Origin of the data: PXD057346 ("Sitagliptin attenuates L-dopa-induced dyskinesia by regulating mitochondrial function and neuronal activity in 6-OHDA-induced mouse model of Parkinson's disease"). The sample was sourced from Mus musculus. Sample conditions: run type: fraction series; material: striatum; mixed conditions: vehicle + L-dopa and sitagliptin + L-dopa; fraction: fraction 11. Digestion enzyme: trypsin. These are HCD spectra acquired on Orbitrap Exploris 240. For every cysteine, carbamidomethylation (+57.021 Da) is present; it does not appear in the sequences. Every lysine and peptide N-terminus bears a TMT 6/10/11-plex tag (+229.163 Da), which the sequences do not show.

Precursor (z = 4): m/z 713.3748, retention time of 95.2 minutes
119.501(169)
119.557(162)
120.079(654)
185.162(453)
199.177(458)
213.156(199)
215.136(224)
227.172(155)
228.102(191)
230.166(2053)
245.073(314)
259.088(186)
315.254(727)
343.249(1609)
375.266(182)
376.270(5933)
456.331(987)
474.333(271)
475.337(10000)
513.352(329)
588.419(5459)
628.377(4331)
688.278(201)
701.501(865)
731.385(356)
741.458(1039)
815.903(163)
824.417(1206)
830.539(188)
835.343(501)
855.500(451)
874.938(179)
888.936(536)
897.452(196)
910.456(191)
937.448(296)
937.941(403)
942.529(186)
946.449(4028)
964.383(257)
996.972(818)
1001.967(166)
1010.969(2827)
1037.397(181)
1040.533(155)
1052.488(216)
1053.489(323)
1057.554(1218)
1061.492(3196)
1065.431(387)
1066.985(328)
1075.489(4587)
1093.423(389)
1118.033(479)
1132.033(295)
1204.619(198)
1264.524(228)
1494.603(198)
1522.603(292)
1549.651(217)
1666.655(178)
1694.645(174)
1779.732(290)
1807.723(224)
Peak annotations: 376.270 -> y1; 475.337 -> y2; 588.419 -> y3; 701.501 -> y4; 830.539 -> y5; 343.249 -> b1; 456.331 -> b2; 513.352 -> b3; 628.377 -> b4; 741.458 -> b5; 855.500 -> b6; 942.529 -> b7; 1057.554 -> b8; 1204.619 -> b9; 731.385 -> b11++; 824.417 -> b13++; 888.936 -> b14++; 946.449 -> b15++; 1010.969 -> b16++; 1075.489 -> b17++; 1132.033 -> b18++; 1040.533 -> b8-NH3; 815.903 -> b13-NH3++; 937.448 -> b15-H2O++; 937.941 -> b15-NH3++; 1001.967 -> b16-H2O++; 1066.985 -> b17-NH3++; 315.254 -> a1; 185.162 -> int. IV-CO; 199.177 -> int. II-CO; 213.156 -> int. IV; 227.172 -> int. II; 245.073 -> int. DE; 259.088 -> int. EE; 120.079 -> immonium F; 230.166 -> tag ion
Possible identities:
  ILGDINSDFTRADEDEEIIVK, firm, 99%
Modifications: only the fixed ones | Chemical formula: C119[13C]8H206N28[15N]2O43 | Matched intensity: 84% | Bonds covered: 18 of 20 | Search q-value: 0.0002 | From protein: Vacuolar fusion protein CCZ1 homolog (Ccz1, Q8C1Y8) | Location: 410-430 | Protein's organism: Mus musculus